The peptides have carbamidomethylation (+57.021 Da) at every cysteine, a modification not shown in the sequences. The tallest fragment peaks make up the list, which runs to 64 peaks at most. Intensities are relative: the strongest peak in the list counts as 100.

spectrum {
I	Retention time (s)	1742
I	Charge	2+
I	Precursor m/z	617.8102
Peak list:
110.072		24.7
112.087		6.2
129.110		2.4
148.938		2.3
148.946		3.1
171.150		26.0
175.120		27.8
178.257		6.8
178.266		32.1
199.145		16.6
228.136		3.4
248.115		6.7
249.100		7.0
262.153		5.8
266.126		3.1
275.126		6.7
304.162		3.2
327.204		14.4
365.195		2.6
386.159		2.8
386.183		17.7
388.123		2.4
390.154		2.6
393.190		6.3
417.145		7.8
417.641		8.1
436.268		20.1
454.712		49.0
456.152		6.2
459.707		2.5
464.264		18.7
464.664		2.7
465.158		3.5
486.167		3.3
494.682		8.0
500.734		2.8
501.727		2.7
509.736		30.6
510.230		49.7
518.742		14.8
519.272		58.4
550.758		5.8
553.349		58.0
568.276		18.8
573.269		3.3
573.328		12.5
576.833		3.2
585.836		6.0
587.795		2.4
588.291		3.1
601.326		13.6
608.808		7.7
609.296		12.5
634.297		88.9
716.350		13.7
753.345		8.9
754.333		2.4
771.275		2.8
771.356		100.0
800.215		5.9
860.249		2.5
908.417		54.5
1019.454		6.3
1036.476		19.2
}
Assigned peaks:
| m/z | ion |
|---|---|
| 175.120 | y1 +R |
| 519.272 | y4 +GWT |
| 634.297 | y5 +N(+0.98) |
| 771.356 | y6 +H |
| 386.183 | y6++ |
| 908.417 | y7 +H |
| 454.712 | y7++ |
| 1036.476 | y8 +Q |
| 518.742 | y8++ |
| 568.276 | y9++ +V |
| 199.145 | b2 +VV |
| 327.204 | b3 +Q |
| 464.264 | b4 +H |
| 601.326 | b5 +H |
| 716.350 | b6 +N(+0.98) |
| 753.345 | y6-H2O |
| 754.333 | y6-NH3 |
| 1019.454 | y8-NH3 |
| 509.736 | y8-H2O++ |
| 510.230 | y8-NH3++ |
| 171.150 | a2 |
| 436.268 | a4 |
| 573.328 | a5 |
| 608.808 | prec-H2O++ |
| 609.296 | prec-NH3++ |
| 228.136 | int. VQ |
| 266.126 | int. QH |
| 275.126 | int. HH |
| 365.195 | int. VQH |
| 390.154 | int. HHN(+0.98) |
| 110.072 | imm. H |
| 112.087 | imm. R-NH3 |
First choice: VVQHHN(+0.98)GWTR
Match confidence: near certain, 99%
Modified residues: deamidation on N6 | Molecular formula: C54H79N19O15 | Theoretical neutral mass: 1233.6003 Da | Mass error: +4.5 ppm | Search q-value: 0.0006 | Observed mass: 1233.606 Da

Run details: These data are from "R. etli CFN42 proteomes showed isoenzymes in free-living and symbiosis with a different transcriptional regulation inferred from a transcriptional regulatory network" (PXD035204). Sample: Rhizobium etli CFN 42. The sample: strain: CFN42; material: bacteroids from root nodules; setting: symbiosis with Phaseolus vulgaris; time: 18 days post-inoculation. Protease: trypsin. MS/MS on LTQ, fragmentation by HCD.